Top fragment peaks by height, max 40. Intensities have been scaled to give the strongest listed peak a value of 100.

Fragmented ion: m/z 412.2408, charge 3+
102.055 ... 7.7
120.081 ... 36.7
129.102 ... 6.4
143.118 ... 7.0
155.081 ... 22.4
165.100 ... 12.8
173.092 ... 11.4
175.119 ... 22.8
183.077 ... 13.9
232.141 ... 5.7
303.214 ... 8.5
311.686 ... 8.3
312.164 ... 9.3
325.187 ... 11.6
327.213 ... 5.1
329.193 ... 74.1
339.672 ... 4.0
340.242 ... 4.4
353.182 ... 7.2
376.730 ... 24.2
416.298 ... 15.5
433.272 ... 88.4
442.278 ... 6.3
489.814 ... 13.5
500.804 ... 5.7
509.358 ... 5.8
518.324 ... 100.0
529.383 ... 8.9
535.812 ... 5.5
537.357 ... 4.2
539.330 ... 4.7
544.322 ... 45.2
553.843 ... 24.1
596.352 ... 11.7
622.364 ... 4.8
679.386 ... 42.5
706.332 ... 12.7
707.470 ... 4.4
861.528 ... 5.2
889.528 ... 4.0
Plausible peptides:
#1 FSRWELLKR - firm, 99%
Calculated mass: 1233.6982 Da | Intensity explained: 24% | Cleavages seen: 6 of 8 | Precursor neutral mass: 1233.701 Da | Residues the ladder does not order: R3-E5
Labelled peaks: 544.322 = y(8)(2+), 120.081 = imm(F), 175.119 = y(1), 416.298 = y(3), 706.332 = b(5), 529.383 = y(4), 303.214 = y(2), 102.055 = imm(E), 500.804 = y(7)(2+), 535.812 = y(8)-NH3(2+)

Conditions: The sample material stems from Akkermansia muciniphila ATCC BAA-835. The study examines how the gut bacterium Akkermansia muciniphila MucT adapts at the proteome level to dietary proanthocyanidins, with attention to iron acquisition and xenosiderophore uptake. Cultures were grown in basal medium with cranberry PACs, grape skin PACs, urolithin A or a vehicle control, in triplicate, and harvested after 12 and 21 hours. Enzyme: trypsin. The peptide ions were fragmented by HCD; the mass spectrometer was Orbitrap Exploris 480.